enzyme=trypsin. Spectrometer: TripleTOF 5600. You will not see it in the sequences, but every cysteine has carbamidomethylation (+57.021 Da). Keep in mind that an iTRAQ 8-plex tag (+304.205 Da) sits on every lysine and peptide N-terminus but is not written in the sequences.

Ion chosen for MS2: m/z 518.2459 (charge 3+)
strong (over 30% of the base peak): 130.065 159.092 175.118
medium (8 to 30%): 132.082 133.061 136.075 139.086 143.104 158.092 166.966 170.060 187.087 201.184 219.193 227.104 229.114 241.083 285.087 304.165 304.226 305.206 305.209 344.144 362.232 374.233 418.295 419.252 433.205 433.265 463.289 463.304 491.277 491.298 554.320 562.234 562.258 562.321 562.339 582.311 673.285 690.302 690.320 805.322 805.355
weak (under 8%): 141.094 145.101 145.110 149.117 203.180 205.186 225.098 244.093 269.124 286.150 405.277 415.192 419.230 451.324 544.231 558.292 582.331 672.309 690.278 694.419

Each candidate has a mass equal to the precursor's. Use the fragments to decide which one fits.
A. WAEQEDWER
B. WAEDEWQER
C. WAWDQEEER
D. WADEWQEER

The answer is WAWDQEEER, option C. Compare the matched b and y ions: 4 for A, 4 for B, 8 for C and 5 for D.

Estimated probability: 99%
Fragment assignments: y1-NH3 158.09, immonium W 159.09, y1 175.12, y2-H2O 286.15, y2 304.17, y3-H2O 415.19, y3 433.21, a1 463.30, b1 491.30, y4-H2O 544.23, y4 562.26, b2 562.32, y5-NH3 673.29, y5 690.30, y6 805.32